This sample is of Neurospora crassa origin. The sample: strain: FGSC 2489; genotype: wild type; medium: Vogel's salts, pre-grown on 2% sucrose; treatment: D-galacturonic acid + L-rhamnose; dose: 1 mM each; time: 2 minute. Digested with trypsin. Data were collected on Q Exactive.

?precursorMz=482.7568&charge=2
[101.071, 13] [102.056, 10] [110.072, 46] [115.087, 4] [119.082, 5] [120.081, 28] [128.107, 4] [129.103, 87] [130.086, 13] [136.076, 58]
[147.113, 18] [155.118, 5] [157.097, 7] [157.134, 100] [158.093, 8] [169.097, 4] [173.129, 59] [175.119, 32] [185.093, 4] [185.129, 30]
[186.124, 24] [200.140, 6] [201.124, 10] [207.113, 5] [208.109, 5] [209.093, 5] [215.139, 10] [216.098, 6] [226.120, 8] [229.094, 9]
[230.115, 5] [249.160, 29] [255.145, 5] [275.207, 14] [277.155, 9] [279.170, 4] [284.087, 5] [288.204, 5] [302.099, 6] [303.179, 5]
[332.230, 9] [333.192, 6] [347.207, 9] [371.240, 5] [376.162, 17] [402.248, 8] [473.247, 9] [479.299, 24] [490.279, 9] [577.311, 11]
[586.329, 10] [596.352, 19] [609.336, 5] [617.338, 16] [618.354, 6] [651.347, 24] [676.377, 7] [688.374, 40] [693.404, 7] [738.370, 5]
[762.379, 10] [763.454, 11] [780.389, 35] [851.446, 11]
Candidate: ALEGDFGKK
Probability: 99%
Close rivals: nothing close
Mods: none | Elemental formula: C43H69N11O14 | Monoisotopic mass: 963.5025 Da | Mass error: -3.6 ppm | From protein: NADH-ubiquinone oxidoreductase 78 kDa subunit, mitochondrial (nuo78, P24918) | Species: Neurospora crassa | Observed mass: 963.499 Da | Stretches of unproven order: A1-L2, G4-D5
Assignments:
[101.071, 13] [?] [102.056, 10] [E immonium] [110.072, 46] [?] [115.087, 4] [?] [119.082, 5] [?] [120.081, 28] [F immonium] [128.107, 4] [?] [129.103, 87] [y1-H2O] [130.086, 13] [y1-NH3] [136.076, 58] [?]
[147.113, 18] [y1] [155.118, 5] [?] [157.097, 7] [?] [157.134, 100] [a2] [158.093, 8] [?] [169.097, 4] [?] [173.129, 59] [?] [175.119, 32] [?] [185.093, 4] [?] [185.129, 30] [b2]
[186.124, 24] [?] [200.140, 6] [?] [201.124, 10] [?] [207.113, 5] [?] [208.109, 5] [?] [209.093, 5] [?] [215.139, 10] [?] [216.098, 6] [?] [226.120, 8] [?] [229.094, 9] [?]
[230.115, 5] [?] [249.160, 29] [?] [255.145, 5] [?] [275.207, 14] [y2] [277.155, 9] [?] [279.170, 4] [?] [284.087, 5] [int. EGD-H2O] [288.204, 5] [?] [302.099, 6] [int. EGD] [303.179, 5] [?]
[332.230, 9] [y3] [333.192, 6] [int. FGK] [347.207, 9] [?] [371.240, 5] [?] [376.162, 17] [?] [402.248, 8] [?] [473.247, 9] [?] [479.299, 24] [y4] [490.279, 9] [?] [577.311, 11] [?]
[586.329, 10] [?] [596.352, 19] [?] [609.336, 5] [?] [617.338, 16] [?] [618.354, 6] [?] [651.347, 24] [y6] [676.377, 7] [?] [688.374, 40] [?] [693.404, 7] [?] [738.370, 5] [?]
[762.379, 10] [y7-H2O] [763.454, 11] [?] [780.389, 35] [y7] [851.446, 11] [?]